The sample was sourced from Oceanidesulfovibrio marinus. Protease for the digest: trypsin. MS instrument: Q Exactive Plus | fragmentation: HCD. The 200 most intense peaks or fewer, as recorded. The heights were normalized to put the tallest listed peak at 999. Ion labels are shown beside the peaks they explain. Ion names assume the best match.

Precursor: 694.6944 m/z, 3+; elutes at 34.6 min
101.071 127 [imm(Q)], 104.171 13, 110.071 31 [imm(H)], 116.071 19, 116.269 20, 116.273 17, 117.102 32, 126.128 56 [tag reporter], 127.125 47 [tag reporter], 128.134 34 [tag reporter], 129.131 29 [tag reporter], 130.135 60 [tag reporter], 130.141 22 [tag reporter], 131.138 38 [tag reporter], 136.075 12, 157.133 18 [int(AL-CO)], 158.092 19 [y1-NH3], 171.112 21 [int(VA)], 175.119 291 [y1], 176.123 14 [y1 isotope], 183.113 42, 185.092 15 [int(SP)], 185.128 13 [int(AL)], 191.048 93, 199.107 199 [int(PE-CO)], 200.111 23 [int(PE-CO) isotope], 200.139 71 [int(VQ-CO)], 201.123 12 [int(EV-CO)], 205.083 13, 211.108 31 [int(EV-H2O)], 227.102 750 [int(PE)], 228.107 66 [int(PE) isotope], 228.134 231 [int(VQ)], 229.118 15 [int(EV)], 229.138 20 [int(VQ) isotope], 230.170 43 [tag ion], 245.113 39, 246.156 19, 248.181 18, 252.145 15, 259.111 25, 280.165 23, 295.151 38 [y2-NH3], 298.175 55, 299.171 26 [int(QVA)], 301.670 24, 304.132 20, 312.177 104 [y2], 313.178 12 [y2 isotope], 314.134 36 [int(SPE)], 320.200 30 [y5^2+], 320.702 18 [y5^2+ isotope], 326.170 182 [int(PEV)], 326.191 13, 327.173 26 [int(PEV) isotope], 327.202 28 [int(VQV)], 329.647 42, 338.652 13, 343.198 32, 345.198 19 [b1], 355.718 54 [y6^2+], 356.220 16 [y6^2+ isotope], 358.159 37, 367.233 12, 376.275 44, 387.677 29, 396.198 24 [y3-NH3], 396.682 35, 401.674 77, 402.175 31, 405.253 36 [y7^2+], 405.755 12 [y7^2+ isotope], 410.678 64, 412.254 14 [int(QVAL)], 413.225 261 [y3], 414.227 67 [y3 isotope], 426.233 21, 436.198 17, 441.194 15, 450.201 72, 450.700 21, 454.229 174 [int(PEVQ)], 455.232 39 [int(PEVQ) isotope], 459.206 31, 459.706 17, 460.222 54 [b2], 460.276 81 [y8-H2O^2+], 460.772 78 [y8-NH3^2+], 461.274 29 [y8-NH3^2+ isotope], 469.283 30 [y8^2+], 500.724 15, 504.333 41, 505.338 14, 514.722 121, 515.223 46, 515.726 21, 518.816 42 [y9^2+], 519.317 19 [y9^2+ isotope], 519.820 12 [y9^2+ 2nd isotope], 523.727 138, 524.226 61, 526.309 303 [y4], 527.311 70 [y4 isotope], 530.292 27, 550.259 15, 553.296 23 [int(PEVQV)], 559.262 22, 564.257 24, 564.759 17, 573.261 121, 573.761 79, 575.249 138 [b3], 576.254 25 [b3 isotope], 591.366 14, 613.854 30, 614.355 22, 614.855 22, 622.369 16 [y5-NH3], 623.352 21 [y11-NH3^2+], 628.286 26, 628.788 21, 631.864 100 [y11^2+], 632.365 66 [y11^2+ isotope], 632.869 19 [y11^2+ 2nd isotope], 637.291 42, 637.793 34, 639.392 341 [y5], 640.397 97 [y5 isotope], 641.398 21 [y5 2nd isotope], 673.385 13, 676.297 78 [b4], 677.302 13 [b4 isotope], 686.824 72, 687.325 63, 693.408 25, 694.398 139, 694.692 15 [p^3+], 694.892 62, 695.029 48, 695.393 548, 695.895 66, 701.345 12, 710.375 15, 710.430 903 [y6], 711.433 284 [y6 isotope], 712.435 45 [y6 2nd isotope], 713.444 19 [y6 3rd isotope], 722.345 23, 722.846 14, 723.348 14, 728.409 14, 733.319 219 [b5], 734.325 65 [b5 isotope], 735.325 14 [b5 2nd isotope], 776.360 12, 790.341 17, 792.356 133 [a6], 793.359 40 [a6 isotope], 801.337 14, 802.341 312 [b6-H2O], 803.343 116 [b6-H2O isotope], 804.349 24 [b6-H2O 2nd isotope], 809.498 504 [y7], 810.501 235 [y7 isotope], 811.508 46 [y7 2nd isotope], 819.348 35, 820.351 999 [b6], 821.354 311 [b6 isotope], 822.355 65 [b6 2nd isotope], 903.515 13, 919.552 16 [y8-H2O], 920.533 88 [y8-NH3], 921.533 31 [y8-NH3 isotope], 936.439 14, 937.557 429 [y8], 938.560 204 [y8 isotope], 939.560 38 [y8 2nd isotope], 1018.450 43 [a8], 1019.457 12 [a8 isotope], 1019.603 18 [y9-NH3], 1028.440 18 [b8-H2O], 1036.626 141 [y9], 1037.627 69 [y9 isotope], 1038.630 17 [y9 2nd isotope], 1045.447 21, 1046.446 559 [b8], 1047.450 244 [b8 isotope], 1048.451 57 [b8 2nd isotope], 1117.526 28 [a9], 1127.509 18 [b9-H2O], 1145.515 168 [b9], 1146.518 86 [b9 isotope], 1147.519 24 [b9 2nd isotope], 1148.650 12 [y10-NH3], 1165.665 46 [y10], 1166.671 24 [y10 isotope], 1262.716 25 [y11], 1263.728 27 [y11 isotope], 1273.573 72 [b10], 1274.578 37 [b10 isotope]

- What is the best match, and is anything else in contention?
  1. (+229.16)-DDDTGSPEVQVALLTHR [0.99]

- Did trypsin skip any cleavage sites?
  Missed sites: 0.

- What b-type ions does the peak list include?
  b1, b2, b3, b4, b5, b6, b8, b9 and b10.

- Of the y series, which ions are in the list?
  y1, y2, y3, y4, y5, y6, y7, y8, y9, y10 and y11.